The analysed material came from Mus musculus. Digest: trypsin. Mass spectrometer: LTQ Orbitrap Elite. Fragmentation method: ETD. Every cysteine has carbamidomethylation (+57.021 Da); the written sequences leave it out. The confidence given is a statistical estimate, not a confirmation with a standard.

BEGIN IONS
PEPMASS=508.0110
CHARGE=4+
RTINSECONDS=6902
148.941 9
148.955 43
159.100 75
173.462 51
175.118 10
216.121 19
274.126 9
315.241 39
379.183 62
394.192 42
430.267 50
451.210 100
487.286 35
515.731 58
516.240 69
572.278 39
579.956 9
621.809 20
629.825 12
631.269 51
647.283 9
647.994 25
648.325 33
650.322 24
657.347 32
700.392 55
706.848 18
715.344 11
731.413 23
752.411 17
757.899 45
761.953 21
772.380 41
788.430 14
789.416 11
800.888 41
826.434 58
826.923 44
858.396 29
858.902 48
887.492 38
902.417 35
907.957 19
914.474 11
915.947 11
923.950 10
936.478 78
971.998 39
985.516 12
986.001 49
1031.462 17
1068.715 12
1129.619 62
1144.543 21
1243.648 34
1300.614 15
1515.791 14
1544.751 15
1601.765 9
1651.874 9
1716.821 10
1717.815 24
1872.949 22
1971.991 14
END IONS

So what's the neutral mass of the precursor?
2028.015 Da, found by subtracting 1.00728 from the m/z and multiplying the difference by 4.

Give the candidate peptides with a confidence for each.
ALIDGFPGVLENRDHYGR (confidence 99%)

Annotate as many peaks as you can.
z7 2+ (451.210), c17 2+ (936.478), z1 (159.100), z4 (516.240), c11 (1129.619), z3 (379.183), z8 2+ (515.731), c15 2+ (826.434), c13 2+ (700.392), z5 (631.269), c4 (430.267), z15 2+ 13C (858.902), c14 2+ (757.899), z6 2+ (394.192), z13 2+ (772.380), z14 2+ (800.888), z9 2+ (572.278), c3 (315.241), c9 (887.492), c5 (487.286), z7+H (902.417), c12 (1243.648), z17 3+ 13C (648.325), z15 2+ (858.396), z17 3+ (647.994), z11 2+ (650.322), c7 (731.413), z9+H (1144.543), z10 2+ (621.809), z2 (216.121), c16 2+ (907.957), z8+H (1031.462), z13+H (1544.751), c8 (788.430), y1 (175.118), c15 (1651.874)

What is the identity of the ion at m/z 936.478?
m/z 936.478 represents c17 2+, namely the first 17 residues (ALIDGFPGVLENRDHYG), charge 2+.